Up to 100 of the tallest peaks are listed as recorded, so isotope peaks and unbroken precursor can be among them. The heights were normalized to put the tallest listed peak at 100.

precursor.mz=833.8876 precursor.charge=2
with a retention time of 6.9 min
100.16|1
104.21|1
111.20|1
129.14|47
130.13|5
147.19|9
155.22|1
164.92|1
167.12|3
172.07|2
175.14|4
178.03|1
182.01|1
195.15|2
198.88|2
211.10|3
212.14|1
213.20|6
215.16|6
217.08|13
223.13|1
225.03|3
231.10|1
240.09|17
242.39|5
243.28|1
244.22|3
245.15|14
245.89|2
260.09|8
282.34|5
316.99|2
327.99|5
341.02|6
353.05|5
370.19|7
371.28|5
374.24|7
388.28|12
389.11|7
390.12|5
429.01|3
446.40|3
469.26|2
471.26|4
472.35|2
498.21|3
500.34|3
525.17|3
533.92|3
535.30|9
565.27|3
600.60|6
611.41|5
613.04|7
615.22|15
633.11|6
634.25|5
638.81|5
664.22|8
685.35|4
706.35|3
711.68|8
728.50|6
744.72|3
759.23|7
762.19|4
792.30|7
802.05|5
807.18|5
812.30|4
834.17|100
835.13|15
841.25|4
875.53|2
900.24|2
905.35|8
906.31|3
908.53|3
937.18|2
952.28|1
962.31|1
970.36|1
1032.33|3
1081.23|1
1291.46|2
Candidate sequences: {"DEEKMELQEM(ox)QLK": 0.50, "DEEKMEIQEM(ox)QLK": 0.50}
The I/L forms fit the peaks equally well.
Neutral mass: 1665.761 Da
Fragment matches, taking the likeliest candidate: y1-H2O at 129.14, b5-H2O at 615.22, b2 at 245.15, a2 at 217.08, y3 at 388.28, y4 at 535.30, y1 at 147.19, y5 at 664.22, y2 at 260.09, y7 at 905.35, y6 at 792.30, y3-H2O at 370.19, b3 at 374.24, b5 at 633.11, b6 at 762.19, y7 isotope at 906.31, b7 at 875.53, immonium M at 104.21

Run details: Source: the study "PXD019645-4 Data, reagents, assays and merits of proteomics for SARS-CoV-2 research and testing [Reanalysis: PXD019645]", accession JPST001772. The protein sample was treated with trypsin for digestion. Data acquired on Orbitrap Fusion Lumos. Fragment tolerance: 0.5 m/z.